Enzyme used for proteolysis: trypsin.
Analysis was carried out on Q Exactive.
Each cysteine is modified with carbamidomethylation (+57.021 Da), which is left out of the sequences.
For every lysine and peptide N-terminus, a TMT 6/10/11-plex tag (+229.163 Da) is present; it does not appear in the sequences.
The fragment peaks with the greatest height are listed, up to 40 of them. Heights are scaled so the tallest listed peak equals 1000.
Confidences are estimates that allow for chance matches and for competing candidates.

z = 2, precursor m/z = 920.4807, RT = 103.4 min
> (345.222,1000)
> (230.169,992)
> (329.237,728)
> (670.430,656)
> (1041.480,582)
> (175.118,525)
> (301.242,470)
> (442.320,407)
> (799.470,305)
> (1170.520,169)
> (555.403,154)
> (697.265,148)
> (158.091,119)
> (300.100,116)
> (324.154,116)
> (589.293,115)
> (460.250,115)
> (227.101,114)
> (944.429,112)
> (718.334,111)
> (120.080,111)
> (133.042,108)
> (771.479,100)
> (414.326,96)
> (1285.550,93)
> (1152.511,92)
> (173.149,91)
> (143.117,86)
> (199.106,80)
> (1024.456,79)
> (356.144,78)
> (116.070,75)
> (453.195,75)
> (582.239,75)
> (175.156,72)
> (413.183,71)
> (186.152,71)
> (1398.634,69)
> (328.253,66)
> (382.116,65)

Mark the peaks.
ion	m/z
y1-NH3	158.09
y1	175.12
EP-CO internal	199.11
EP internal	227.10
whole tag	230.17
a1	301.24
EPP internal	324.15
b1	329.24
y3	345.22
PEE internal	356.14
a2	414.33
b2	442.32
EPPE internal	453.20
y4	460.25
b3	555.40
PPEEE internal	582.24
y5	589.29
b4	670.43
PPEEED internal	697.27
y6	718.33
a5	771.48
b5	799.47
y8	944.43
y9-NH3	1024.46
y9	1041.48
y10-H2O	1152.51
y10	1170.52
y11	1285.55
y12	1398.63

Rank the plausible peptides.
- VLLDEPPEEEDGLR [0.99]